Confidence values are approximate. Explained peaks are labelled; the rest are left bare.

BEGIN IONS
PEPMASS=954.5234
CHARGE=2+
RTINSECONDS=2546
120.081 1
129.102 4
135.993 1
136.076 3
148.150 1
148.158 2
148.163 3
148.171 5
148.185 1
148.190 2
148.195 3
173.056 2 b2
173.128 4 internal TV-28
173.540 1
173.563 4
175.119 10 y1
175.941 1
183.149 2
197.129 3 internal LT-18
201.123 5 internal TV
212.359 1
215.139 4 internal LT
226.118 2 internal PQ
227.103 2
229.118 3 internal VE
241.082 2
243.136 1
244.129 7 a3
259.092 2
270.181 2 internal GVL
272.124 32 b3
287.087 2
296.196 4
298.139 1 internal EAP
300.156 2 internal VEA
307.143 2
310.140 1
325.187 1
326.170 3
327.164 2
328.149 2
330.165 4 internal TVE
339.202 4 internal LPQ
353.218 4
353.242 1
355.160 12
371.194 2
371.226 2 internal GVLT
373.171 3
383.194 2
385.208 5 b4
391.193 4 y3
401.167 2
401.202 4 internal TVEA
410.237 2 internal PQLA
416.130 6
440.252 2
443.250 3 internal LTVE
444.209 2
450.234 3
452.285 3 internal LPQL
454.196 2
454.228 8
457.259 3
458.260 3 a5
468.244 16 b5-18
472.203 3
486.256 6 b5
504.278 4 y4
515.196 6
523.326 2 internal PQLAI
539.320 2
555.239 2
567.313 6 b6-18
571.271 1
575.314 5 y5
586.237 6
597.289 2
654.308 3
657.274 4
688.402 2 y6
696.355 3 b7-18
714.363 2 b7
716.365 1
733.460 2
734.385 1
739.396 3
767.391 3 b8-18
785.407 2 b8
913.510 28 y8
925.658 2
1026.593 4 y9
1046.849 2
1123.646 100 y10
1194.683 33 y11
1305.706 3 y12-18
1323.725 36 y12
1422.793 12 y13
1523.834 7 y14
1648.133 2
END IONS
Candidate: DGVLTVEAPLPQLAITDR
Confidence in the match: very high, 99%
Precursor error: -2.2 ppm; Explained intensity: 71%; Cleavages seen: 14 of 17; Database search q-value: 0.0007

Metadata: Enzyme used for proteolysis: trypsin. For these measurements the instrument was Orbitrap Fusion.